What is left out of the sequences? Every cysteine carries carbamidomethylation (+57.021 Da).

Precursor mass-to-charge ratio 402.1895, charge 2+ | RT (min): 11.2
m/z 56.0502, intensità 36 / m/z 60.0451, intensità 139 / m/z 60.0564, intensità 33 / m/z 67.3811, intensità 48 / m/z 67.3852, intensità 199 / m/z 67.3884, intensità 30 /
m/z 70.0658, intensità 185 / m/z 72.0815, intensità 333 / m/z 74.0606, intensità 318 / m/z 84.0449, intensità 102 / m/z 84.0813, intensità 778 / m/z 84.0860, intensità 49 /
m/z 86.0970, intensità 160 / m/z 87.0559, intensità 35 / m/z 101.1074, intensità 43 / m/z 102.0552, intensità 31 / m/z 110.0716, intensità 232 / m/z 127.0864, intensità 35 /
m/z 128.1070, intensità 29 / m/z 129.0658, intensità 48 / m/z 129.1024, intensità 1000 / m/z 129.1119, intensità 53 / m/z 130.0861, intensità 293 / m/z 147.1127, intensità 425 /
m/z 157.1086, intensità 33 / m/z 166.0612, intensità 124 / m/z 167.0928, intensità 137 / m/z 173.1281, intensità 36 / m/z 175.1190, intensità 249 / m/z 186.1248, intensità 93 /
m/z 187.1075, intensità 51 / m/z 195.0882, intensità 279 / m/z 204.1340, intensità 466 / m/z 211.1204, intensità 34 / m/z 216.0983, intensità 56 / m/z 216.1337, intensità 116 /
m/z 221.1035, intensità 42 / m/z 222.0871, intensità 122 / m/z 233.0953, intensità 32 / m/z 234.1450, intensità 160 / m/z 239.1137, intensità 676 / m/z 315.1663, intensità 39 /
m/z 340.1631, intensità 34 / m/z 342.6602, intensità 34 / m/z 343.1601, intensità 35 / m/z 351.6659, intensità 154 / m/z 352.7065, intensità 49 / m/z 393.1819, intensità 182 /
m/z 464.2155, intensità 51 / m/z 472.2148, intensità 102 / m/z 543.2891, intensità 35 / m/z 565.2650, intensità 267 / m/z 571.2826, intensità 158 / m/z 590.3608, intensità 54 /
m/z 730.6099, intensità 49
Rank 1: THTMEGK
Conf.: 99%
Mods: none
Formula: C32H54N10O12S
Calculated mass: 802.3643 Da
Matched intensity: 62%
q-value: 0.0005
Measured neutral mass: 802.364 Da
Residues the ladder does not order: M4-E5
Peak labels: 147.1127 is y(1) +K, 204.1340 is y(2) +G, 464.2155 is y(4) +ME, 565.2650 is y(5) +T, 351.6659 is y(6)++ +H, 239.1137 is b(2) +TH, 340.1631 is b(3) +T, 129.1024 is y(1)-H2O, 130.0861 is y(1)-NH3, 186.1248 is y(2)-H2O, 187.1075 is y(2)-NH3, 315.1663 is y(3)-H2O, 342.6602 is y(6)-H2O++, 221.1035 is b(2)-H2O, 74.0606 is a(1), 211.1204 is a(2), 393.1819 is precursor-H2O++, 84.0449 is imm E-H2O, 84.0813 is imm K-NH3, 101.1074 is imm K, 102.0552 is imm E, 110.0716 is imm H

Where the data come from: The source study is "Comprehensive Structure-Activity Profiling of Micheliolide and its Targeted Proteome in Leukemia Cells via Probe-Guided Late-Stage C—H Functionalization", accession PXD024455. The specimen is from Homo sapiens. Recorded for this sample: strain: M9-ENL1; material: cell lysate; extract: neutravidin pull-down with biotinylated micheliolide probe. Digestion was done with trypsin. The peptide ions were fragmented by HCD; the mass spectrometer was Q Exactive Plus.